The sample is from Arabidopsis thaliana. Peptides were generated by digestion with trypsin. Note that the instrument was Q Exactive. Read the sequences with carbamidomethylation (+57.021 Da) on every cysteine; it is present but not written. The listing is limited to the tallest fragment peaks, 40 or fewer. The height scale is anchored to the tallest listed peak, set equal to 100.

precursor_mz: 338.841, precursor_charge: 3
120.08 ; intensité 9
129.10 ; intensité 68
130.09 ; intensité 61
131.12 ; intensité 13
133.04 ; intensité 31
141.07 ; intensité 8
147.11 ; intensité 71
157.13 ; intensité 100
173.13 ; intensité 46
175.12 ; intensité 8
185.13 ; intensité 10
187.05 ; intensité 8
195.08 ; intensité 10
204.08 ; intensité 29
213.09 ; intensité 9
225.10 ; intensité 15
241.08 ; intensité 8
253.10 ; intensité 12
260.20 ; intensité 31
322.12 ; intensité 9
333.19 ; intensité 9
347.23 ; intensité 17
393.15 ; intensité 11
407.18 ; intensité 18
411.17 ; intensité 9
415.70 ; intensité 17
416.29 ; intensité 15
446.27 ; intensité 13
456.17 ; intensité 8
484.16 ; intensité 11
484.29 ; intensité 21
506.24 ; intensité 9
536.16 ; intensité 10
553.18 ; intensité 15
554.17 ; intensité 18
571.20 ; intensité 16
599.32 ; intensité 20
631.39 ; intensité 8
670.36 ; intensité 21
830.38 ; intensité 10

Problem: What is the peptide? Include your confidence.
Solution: ALCADHSIK, almost certain

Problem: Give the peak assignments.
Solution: 129.10 = y1-18, 130.09 = y1-17, 133.04 = immonium C(cam), 147.11 = y1, 157.13 = a2, 185.13 = b2, 225.10 = internal-HS, 253.10 = internal-DH, 260.20 = y2, 347.23 = y3, 407.18 = y7-17^2+, 411.17 = internal-ADHS, 415.70 = y7^2+, 484.16 = internal-CADH, 484.29 = y4, 599.32 = y5, 670.36 = y6, 830.38 = y7

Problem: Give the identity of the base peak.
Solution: m/z 157.13 corresponds to a2, i.e. the first 2 residues (AL), charge 1+, minus CO.

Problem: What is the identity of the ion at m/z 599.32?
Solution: The peak at m/z 599.32 comes from y5, that is, the last 5 residues (DHSIK), charge 1+.